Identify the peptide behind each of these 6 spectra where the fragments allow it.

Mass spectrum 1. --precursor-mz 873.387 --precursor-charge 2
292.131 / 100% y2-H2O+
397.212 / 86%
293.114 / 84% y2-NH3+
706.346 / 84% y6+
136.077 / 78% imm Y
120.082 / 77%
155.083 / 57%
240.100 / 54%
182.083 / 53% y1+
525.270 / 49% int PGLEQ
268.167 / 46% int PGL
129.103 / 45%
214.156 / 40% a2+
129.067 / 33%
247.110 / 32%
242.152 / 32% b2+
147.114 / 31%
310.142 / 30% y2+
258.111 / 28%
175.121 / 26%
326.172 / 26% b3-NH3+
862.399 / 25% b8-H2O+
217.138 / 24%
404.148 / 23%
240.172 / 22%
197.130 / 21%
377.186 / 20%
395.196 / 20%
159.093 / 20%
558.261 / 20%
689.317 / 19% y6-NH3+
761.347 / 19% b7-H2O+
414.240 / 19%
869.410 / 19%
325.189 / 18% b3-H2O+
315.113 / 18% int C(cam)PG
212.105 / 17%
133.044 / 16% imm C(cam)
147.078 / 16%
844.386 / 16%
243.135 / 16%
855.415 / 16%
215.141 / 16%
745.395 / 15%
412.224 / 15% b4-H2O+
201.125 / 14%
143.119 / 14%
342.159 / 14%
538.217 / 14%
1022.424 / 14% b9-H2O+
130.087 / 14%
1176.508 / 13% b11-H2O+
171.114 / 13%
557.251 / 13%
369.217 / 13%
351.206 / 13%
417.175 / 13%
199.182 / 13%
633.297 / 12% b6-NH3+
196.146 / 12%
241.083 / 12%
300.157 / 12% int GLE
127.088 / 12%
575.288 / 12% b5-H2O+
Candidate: QITSYGETC(cam)PGLEQY
Estimated confidence: 90%

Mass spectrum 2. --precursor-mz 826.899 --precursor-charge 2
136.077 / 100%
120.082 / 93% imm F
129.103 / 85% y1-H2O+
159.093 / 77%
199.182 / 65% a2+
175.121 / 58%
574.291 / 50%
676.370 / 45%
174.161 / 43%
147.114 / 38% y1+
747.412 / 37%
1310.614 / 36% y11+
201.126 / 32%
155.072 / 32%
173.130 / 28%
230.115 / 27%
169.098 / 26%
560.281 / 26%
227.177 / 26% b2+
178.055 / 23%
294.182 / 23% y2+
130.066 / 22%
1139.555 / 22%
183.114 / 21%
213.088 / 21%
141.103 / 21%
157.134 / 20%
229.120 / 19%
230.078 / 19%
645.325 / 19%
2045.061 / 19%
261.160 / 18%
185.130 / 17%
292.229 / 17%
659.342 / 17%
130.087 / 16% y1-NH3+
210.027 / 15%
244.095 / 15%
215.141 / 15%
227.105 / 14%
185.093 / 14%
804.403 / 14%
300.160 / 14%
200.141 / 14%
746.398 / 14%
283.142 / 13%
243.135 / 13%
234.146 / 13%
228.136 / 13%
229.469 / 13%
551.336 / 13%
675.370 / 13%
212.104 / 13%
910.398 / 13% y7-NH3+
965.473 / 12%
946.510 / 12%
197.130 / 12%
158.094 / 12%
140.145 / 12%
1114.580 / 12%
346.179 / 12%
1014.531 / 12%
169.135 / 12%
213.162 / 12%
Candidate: LLDPANTQQFDDFK selected as M+1
Estimated confidence: 50%
Also possible: something else, 50%

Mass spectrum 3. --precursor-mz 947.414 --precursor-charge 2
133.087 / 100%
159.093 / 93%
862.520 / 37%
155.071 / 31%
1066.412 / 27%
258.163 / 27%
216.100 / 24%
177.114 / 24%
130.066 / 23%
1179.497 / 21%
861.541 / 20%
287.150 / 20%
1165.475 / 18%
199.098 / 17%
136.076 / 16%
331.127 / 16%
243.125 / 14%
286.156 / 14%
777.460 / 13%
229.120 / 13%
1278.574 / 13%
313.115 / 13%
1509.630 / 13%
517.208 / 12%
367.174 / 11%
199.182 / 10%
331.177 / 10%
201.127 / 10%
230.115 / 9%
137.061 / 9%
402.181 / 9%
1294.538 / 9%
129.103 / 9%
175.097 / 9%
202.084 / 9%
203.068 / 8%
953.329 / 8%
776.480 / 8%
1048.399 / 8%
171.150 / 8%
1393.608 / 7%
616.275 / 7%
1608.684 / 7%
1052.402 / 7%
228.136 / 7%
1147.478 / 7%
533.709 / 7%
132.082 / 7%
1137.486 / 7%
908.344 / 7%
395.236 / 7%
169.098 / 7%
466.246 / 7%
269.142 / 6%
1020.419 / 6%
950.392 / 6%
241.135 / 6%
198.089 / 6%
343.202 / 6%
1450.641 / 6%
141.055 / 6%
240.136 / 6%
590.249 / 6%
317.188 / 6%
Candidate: no peptide assigned

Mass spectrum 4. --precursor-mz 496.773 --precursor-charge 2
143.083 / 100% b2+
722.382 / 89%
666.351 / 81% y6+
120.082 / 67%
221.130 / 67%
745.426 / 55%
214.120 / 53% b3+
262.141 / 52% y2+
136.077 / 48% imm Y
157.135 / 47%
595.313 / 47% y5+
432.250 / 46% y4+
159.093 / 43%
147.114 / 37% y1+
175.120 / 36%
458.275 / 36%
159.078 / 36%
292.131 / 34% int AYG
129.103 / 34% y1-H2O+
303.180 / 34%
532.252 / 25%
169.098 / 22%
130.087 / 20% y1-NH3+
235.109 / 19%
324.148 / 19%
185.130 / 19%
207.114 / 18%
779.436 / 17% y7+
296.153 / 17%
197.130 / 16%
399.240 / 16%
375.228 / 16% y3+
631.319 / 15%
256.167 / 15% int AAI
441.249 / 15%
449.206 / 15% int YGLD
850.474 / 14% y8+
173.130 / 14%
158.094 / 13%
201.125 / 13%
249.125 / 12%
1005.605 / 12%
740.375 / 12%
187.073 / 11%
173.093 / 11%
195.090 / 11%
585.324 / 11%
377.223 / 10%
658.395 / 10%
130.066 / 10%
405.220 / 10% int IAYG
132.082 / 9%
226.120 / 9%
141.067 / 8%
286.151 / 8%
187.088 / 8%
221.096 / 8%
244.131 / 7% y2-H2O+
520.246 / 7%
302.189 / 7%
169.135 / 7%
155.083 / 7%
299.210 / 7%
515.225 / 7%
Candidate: AAAIAYGLDK
Estimated confidence: 90%
Also possible: AAALAYGLDK, 5%
These differ only by I and L, which have the same mass.

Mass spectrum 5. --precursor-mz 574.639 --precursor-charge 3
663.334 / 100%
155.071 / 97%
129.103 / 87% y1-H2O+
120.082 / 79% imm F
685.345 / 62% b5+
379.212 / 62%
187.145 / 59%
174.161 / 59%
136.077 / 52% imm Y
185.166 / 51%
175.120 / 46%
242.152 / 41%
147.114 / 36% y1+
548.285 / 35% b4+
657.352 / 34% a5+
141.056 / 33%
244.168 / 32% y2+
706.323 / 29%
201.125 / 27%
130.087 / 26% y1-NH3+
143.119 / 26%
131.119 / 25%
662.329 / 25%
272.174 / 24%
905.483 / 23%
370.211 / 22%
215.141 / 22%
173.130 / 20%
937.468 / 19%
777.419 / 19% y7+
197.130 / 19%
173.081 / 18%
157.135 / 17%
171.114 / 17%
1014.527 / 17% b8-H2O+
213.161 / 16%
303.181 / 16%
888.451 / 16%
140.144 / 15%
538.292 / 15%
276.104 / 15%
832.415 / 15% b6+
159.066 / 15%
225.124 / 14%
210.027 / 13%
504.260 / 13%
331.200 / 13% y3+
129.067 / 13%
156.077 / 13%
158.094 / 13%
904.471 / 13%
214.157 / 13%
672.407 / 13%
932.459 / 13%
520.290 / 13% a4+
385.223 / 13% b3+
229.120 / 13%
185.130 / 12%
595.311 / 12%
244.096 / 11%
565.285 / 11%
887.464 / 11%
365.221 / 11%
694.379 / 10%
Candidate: RVEYHFLSPYVSPK
Estimated confidence: 99%

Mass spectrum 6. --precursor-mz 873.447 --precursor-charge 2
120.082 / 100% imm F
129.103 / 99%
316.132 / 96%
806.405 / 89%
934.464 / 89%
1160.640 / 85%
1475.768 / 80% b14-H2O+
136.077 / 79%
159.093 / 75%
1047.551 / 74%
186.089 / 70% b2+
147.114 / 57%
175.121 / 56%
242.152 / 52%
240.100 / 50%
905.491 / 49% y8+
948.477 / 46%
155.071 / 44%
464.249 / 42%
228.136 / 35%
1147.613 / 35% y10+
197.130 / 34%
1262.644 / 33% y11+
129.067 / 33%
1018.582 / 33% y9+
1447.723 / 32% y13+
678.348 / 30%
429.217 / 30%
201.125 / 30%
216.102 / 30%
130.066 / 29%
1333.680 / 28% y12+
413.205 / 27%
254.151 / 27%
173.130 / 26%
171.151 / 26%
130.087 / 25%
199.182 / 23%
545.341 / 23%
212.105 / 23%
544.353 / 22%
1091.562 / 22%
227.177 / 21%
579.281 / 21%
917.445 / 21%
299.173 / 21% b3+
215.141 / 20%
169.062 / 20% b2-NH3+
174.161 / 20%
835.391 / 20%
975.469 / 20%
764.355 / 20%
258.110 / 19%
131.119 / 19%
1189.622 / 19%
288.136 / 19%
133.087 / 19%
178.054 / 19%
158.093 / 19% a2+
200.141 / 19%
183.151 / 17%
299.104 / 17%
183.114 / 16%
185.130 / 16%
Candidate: GQLNADEISLRPAQSF
Estimated confidence: 90%

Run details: Taxonomy: Homo sapiens. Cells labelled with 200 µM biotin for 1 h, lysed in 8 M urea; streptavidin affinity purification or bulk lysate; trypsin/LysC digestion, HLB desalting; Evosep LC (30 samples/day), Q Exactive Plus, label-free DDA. Cleaved with trypsin. Charge deconvolution was applied to those fragments whose charge was readable.